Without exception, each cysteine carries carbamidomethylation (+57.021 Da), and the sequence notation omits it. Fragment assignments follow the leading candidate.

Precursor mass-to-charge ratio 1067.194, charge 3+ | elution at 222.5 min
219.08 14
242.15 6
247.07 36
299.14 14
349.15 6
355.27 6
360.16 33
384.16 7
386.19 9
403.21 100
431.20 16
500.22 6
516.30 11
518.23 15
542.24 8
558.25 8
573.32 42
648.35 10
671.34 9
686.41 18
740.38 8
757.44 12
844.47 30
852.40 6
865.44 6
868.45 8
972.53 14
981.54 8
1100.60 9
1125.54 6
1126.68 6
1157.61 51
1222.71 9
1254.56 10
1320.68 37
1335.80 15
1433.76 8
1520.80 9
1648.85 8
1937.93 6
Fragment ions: 403.21 (y3) | 1157.61 (y11) | 573.32 (y5) | 1320.68 (y12) | 247.07 (b2) | 360.16 (b3) | 844.47 (y8) | 686.41 (y6) | 431.20 (b4) | 518.23 (b5) | 219.08 (a2) | 972.53 (y9) | 757.44 (y7) | 516.30 (y4) | 1520.80 (y14) | 386.19 (y3-NH3) | 1433.76 (y13) | 558.25 (int(PSTSGQ)) | 1648.85 (y16) | 349.15 (int(YGQ)) | 242.15 (int(QL)) | 500.22 (b5-H2O)
Sequence: DMLASPSTSGQLSQFGASLYGQQSALGLPMR with an M+1 precursor
Confidence in the match: 90%
Modified residues: none
Explained intensity: 76%
Neutral mass: 3198.560 Da (M+1 peak)
Stretches of unproven order: D1-M2, P6-F15, G16-A17, G21-Q22, P29-R31

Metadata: Species: Homo sapiens. Sample conditions: material: cell line; strain: OVCAR5. Proteolysis: trypsin. Note that fragmentation was by HCD.